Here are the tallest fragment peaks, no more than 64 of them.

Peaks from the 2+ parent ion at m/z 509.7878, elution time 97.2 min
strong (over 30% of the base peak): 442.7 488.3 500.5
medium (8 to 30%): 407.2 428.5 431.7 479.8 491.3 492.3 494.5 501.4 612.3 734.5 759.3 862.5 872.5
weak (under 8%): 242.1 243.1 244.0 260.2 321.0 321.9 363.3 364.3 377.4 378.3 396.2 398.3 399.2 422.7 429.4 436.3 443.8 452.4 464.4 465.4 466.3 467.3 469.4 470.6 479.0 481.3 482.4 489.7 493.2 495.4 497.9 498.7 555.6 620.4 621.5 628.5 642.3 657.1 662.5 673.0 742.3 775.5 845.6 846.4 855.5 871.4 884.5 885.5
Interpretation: [Carbamyl]-LQNNVFLK
Confidence in the match: 90%
Calculated monoisotopic mass: 1017.5607 Da | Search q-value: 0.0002 | Source protein: Poly(glycerol-phosphate) alpha-glucosyltransferase (tagE, P13484) | Location: 402-409 | Species: Bacillus subtilis
Peak assignments: y2 260.2, y3 407.2, y5 620.4, y6 734.5, y7 862.5, y7^2 431.7, b3 399.2, b5 612.3, b6 759.3, b7 872.5, b7-17 855.5, precursor-18^2 500.5

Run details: The specimen is from Bacillus subtilis subsp. subtilis str. 168. The sample: strain: 168 trp+; material: cells; extract: Lys-C digest; method: LTQ Orbitrap Elite, CID. How were the ions fragmented? By CID. Expect fragment mass errors of up to 0.5 m/z.